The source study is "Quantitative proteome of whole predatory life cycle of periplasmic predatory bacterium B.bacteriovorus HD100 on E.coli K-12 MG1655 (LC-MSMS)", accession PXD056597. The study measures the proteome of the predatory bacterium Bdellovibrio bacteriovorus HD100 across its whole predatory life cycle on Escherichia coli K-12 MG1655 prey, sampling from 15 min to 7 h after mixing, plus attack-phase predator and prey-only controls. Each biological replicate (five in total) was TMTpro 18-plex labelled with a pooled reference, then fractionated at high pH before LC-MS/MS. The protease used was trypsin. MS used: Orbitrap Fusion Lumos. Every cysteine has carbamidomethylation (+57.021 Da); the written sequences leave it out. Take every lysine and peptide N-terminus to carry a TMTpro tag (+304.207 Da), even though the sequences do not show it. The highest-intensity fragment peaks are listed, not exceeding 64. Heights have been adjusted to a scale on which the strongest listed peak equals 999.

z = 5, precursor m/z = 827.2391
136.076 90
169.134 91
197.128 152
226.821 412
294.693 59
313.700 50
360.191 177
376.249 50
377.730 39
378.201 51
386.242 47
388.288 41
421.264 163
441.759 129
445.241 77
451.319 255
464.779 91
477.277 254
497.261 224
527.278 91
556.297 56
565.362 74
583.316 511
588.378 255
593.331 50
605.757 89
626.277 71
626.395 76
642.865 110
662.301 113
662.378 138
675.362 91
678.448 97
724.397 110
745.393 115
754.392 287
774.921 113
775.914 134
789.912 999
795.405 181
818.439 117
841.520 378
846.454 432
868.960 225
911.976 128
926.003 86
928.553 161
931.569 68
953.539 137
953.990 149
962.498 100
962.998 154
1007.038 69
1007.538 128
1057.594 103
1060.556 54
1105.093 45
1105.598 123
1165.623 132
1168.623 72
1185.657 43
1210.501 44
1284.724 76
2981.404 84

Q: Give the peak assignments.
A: 451.319 [y1], 588.378 [y2], 294.693 [y2^2], 841.520 [y5], 421.264 [y5^2], 928.553 [y6], 464.779 [y6^2], 1057.594 [y7], 1185.657 [y8], 593.331 [y8^2], 1284.724 [y9], 642.865 [y9^2], 724.397 [y10^2], 774.921 [y11^2], 818.439 [y12^2], 868.960 [y13^2], 1007.038 [y15^2], 1105.093 [y17^2], 376.249 [b1], 626.395 [b3], 313.700 [b3^2], 377.730 [b5^2], 441.759 [b6^2], 953.539 [b7], 477.277 [b7^2], 1165.623 [b9], 583.316 [b9^2], 675.362 [b11^2], 754.392 [b13^2], 789.912 [b14^2], 846.454 [b15^2], 911.976 [b16^2], 962.498 [b17^2], 1060.556 [b19^2], 1168.623 [y8-NH3], 745.393 [b13-H2O^2], 953.990 [b17-NH3^2], 169.134 [internal PV-CO], 197.128 [internal PV], 360.191 [internal PVY], 378.201 [internal YLT], 527.278 [internal PSTGAI], 136.076 [imm(Y)], 962.998 [b17^2 M+1], 1007.538 [y15^2 M+1]

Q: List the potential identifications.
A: AIHAGQAPDPSTGAIMTPVYLTSTYVQESPGVHK
How sure: 99%

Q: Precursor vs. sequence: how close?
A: theoretical_mz=827.2392; error=-0.1 ppm.